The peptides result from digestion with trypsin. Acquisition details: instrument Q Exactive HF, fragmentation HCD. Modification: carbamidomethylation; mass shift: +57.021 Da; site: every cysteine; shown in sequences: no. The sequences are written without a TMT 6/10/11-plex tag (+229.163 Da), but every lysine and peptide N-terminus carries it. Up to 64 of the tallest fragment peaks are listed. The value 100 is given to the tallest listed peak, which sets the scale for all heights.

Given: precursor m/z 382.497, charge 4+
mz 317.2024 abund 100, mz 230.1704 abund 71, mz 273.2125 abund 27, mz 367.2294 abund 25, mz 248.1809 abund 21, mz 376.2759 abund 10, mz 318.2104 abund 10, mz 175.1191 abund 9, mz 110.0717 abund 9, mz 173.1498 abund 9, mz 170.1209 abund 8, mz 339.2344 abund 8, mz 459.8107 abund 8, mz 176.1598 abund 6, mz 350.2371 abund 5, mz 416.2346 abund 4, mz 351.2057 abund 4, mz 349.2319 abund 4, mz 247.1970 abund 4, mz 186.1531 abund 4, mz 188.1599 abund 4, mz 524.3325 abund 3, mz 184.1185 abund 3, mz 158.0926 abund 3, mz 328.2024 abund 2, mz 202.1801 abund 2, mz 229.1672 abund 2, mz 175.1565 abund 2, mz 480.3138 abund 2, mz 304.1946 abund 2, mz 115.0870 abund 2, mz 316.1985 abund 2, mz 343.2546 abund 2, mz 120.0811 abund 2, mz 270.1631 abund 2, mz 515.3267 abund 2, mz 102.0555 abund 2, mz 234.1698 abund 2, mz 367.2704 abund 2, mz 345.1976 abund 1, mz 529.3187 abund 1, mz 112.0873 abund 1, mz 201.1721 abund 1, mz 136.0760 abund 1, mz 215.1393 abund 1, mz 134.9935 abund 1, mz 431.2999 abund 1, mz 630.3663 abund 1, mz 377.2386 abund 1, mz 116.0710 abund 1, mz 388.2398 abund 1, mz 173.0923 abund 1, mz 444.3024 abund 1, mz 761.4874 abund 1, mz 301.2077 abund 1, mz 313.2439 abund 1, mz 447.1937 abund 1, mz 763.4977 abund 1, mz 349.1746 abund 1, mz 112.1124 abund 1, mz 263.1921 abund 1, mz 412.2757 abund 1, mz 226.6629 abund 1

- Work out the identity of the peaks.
  376.2759 → y1
367.2704 → y2(2+)
431.2999 → y4(2+)
459.8107 → y5(2+)
524.3325 → y6(2+)
367.2294 → b1
184.1185 → b1(2+)
480.3138 → b2
515.3267 → y6-18(2+)
339.2344 → a1
102.0555 → imm E
110.0717 → imm H
230.1704 → whole tag

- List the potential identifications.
  HIEGGAKK
Certainty: very high
Other candidates: -

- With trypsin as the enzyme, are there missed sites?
  Yes, 1: after K7.

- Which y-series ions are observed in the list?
  y1, y2, y4, y5 and y6.